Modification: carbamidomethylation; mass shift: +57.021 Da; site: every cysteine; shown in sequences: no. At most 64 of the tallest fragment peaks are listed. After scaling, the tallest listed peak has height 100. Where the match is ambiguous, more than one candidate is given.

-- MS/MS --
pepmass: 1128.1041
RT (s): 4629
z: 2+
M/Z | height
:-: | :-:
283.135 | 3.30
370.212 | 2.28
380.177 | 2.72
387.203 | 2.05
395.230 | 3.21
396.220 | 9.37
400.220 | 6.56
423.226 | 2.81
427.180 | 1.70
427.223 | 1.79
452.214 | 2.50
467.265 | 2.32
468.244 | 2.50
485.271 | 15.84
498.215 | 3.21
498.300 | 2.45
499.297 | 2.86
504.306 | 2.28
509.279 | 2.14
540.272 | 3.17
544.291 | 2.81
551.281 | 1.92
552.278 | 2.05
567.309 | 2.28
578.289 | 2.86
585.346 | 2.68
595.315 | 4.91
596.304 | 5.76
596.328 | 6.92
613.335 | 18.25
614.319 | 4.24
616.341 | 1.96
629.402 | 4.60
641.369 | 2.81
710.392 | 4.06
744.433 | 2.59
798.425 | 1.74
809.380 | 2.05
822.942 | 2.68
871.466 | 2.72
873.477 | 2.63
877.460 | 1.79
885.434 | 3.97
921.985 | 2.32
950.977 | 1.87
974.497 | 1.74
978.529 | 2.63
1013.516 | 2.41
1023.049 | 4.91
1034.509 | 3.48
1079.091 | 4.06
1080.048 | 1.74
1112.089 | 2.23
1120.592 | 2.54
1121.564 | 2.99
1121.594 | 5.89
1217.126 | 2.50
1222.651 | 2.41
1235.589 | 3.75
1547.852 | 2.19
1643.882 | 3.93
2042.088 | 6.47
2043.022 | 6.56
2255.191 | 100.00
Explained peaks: 629.402 y5, 744.433 y6, 873.477 y7, 1121.594 y9, 2042.088 y18, 485.271 b5, 613.335 b6, 710.392 b7, 499.297 y4-NH3, 877.460 y15-NH3^2, 396.220 b4-H2O, 467.265 b5-H2O, 468.244 b5-NH3, 595.315 b6-H2O, 596.304 b6-NH3, 370.212 internal-IQQ, 400.220 internal-SIAQ, 423.226 internal-PDPI
Assignment: NVSIAQPDPIVFTEDIQQIK (0.90)
Mods: none
Monoisotopic mass: 2254.1845 Da
Mass error: +4.0 ppm
Share of listed intensity explained: 31%
From protein: SprB (sprB, A1E5U5)
Position in protein: 3040-3059
Neutral mass: 2254.194 Da
Residues the ladder does not order: N1-V2, S3-A5, D8-V11, F12-T13, I16-K20

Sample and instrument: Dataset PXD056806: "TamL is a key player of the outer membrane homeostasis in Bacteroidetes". Origin (species): Flavobacterium johnsoniae. Sample conditions: medium: CYE medium. Enzymatic digestion was performed using trypsin. Instrument for these spectra: timsTOF Pro.